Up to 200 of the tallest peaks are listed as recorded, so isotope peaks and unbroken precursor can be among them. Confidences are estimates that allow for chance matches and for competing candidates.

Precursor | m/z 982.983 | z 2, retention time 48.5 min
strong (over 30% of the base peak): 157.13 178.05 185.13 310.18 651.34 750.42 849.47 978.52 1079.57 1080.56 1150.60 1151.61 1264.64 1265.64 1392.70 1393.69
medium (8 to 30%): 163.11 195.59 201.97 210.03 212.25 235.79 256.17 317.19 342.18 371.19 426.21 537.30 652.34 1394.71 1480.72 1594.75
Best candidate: ALADNSGAN[+0.9840]ATEVVNNIYK [0.98]
PTMs: deamidation on N9; Calculated mass: 1963.9487 Da; Share of listed intensity explained: 74%; Bonds covered: 14 of 18; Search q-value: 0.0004; Stretches of unproven order: A1-L2, G7-A8, N16-I17, Y18-K19
Fragment annotation: y2 +YK = 310.18, y4 +NI = 537.30, y5 +N = 651.34, y6 +V = 750.42, y7 +V = 849.47, y8 +E = 978.52, y9 +T = 1079.57, y10 +A = 1150.60, y11 +N[+0.9840] = 1265.64, y13 +GA = 1393.69, y14 +S = 1480.72, y15 +N = 1594.75, b2 +AL = 185.13, b3 +A = 256.17, b4 +D = 371.19, a2 = 157.13, int NNI = 342.18, y10 iso1 = 1151.61, y13 iso1 = 1394.71

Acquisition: Proteolytic enzyme: trypsin. Instrument: Q Exactive (fragmentation by HCD).